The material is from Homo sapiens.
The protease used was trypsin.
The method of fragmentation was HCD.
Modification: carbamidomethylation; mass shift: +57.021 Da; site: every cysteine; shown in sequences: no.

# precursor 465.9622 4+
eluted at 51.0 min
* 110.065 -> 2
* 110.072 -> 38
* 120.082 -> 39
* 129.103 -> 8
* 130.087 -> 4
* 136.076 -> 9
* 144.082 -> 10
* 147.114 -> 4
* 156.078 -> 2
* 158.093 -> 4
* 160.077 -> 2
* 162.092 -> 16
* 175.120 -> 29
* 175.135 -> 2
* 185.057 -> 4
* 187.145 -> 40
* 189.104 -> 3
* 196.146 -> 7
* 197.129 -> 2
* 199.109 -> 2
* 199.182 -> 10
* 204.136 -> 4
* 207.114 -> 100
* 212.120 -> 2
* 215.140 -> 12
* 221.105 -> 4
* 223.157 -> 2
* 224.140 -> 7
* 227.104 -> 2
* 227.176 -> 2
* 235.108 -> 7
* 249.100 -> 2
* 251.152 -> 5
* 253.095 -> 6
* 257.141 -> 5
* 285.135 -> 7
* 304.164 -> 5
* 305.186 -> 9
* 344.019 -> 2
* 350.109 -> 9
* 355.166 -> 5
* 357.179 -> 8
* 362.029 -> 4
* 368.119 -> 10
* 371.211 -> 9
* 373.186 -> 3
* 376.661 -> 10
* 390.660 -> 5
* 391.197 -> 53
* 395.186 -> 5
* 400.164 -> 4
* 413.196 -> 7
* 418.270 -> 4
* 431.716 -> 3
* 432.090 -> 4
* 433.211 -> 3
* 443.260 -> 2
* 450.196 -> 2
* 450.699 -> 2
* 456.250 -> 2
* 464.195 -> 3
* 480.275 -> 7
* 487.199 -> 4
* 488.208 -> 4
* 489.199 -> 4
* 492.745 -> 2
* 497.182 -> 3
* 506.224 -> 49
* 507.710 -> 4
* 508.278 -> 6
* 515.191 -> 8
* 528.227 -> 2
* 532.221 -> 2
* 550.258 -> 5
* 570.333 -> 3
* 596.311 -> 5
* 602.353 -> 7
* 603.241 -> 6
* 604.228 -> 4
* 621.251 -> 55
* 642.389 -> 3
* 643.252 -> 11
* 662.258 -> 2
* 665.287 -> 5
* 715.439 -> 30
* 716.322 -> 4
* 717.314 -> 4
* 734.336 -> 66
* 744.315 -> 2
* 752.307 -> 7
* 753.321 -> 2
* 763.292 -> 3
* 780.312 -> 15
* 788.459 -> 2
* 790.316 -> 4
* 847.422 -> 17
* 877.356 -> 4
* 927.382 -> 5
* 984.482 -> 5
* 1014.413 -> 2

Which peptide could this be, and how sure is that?
  SFDDHFQHLLN(deam)DSER | confident

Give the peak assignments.
  175.120 y(1)
  304.164 y(2)
  391.197 y(3)
  506.224 y(4)
  621.251 y(5)
  734.336 y(6)
  847.422 y(7)
  984.482 y(8)
  492.745 y(8)²⁺
  235.108 b(2)
  877.356 b(7)
  1014.413 b(8)
  507.710 b(8)²⁺
  158.093 y(1)-NH3
  373.186 y(3)-H2O
  488.208 y(4)-H2O
  489.199 y(4)-NH3
  603.241 y(5)-H2O
  604.228 y(5)-NH3
  716.322 y(6)-H2O
  717.314 y(6)-NH3
  207.114 a(2)
  199.182 internal-LL-CO
  223.157 internal-HL-CO
  227.176 internal-LL
  251.152 internal-HL
  253.095 internal-DH
  257.141 internal-HF-CO
  285.135 internal-HF
  400.164 internal-DHF
  413.196 internal-HFQ
  515.191 internal-FDDH
  528.227 internal-DHFQ
  550.258 internal-HFQH
  110.072 immonium H
  120.082 immonium F

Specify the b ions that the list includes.
b2, b7 and b8.

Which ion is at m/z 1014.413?
The ion b(8) gives the peak at m/z 1014.413; it corresponds to the first 8 residues (SFDDHFQH), charge 1+.

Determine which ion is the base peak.
The peak at m/z 207.114 is the ion a(2), which here means the first 2 residues (SF), charge 1+, minus CO.

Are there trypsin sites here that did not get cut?
Missed cleavages: none.